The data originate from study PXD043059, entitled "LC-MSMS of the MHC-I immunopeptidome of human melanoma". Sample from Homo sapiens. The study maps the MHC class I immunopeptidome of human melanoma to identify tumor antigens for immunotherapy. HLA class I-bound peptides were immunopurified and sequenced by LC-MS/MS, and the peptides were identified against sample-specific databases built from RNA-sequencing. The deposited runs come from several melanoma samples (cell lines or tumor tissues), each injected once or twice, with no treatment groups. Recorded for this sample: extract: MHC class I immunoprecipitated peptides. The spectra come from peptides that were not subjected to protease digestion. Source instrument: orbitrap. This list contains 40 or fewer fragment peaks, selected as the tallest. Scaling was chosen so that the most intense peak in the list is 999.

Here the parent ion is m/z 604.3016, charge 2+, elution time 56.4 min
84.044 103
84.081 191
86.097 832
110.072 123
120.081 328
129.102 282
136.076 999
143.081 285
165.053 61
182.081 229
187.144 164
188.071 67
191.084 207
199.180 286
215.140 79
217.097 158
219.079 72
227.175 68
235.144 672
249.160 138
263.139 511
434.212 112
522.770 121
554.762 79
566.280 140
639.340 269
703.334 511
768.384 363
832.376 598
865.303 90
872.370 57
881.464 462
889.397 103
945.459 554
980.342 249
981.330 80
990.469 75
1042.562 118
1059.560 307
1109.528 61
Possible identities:
  VYIEHRLM[Oxidation]M 0.60
  VYIEHRLMM[Oxidation] 0.40
Positional isomers that this scan does not fully resolve.
Protein match: DNA replication licensing factor MCM7 (MCM7, P33993) | Protein's organism: Homo sapiens
Peak labels for the first candidate:
84.044 103 E-H2O immonium
84.081 191 ?
86.097 832 L/I immonium
110.072 123 H immonium
120.081 328 ?
129.102 282 ?
136.076 999 Y immonium
143.081 285 ?
165.053 61 ?
182.081 229 ?
187.144 164 ?
188.071 67 ?
191.084 207 ?
199.180 286 ?
215.140 79 ?
217.097 158 ?
219.079 72 ?
227.175 68 ?
235.144 672 a2
249.160 138 ?
263.139 511 b2
434.212 112 ?
522.770 121 ?
554.762 79 y8(2+)
566.280 140 y4
639.340 269 y5-CH4SO
703.334 511 y5
768.384 363 ?
832.376 598 y6
865.303 90 ?
872.370 57 ?
881.464 462 y7-CH4SO
889.397 103 ?
945.459 554 y7
980.342 249 ?
981.330 80 ?
990.469 75 ?
1042.562 118 ?
1059.560 307 ?
1109.528 61 ?